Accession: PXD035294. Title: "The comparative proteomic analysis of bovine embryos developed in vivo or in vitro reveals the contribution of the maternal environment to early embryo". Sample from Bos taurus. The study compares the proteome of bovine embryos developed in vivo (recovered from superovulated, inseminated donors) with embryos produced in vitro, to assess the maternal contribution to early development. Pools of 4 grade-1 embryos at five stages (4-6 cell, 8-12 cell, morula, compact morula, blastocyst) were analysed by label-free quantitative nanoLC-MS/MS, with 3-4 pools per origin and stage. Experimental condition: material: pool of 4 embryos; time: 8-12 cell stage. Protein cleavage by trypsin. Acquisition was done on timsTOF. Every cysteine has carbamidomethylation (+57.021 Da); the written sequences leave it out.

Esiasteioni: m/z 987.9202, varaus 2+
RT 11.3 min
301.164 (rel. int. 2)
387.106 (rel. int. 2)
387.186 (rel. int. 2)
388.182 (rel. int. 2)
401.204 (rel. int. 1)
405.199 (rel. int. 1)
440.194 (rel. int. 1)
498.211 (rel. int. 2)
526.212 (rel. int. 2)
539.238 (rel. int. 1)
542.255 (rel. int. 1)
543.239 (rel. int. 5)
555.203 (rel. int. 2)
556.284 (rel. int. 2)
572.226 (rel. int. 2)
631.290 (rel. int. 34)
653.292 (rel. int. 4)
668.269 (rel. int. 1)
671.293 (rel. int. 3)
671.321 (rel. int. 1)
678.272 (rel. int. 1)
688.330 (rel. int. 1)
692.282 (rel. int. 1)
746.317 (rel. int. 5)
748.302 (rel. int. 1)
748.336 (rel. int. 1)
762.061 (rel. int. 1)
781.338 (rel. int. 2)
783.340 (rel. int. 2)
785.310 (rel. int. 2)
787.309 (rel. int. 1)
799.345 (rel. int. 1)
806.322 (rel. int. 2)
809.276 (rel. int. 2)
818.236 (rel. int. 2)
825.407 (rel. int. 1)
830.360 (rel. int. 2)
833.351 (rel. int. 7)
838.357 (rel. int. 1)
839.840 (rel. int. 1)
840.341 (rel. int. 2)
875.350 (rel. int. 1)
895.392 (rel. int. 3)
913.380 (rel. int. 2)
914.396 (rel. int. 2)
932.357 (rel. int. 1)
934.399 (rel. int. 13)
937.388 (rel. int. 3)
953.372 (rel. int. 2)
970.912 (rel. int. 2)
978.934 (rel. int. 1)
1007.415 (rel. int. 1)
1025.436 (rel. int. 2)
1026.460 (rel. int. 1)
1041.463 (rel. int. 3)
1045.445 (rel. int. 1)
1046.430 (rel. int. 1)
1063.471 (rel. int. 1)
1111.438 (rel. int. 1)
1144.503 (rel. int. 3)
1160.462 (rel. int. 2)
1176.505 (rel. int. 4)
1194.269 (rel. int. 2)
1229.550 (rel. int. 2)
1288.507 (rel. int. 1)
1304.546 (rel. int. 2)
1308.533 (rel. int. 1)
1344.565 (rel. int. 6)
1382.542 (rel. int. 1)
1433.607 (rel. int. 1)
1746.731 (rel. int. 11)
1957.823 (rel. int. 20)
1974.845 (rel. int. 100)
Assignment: EVAENQQNQTSDPEEEK
Match probability: 99%
Other contenders: none close
Chemical formula: C78H123N23O37 | Mass error: -9.7 ppm | Share of listed intensity explained: 69% | Cleavages seen: 10 of 16 | Protein: Protein 4.1 (EPB41L2, A0A3Q1LWK1) | Location: 29-45 | Precursor neutral mass: 1973.826 Da | Order taken from the database: E1-V2, E4-N5, N8-Q9, P13-E14, E15-K17
Peak identities: 387.19 -> y3-H2O, 405.20 -> y3, 526.21 -> b5-NH3, 543.24 -> b5, 631.29 -> y5, 653.29 -> b6-H2O, 671.29 -> b6, 746.32 -> y6, 781.34 -> b7-H2O, 799.35 -> b7, 833.35 -> y7, 838.36 -> y14 2+, 895.39 -> b8-H2O, 914.40 -> y16-H2O 2+, 934.40 -> y8, 978.93 -> p-H2O 2+, 1041.46 -> b9, 1045.45 -> y9-NH3, 1176.51 -> y10, 1229.55 -> b11, 1304.55 -> y11, 1344.57 -> b12, 1746.73 -> y15, 1974.85 -> p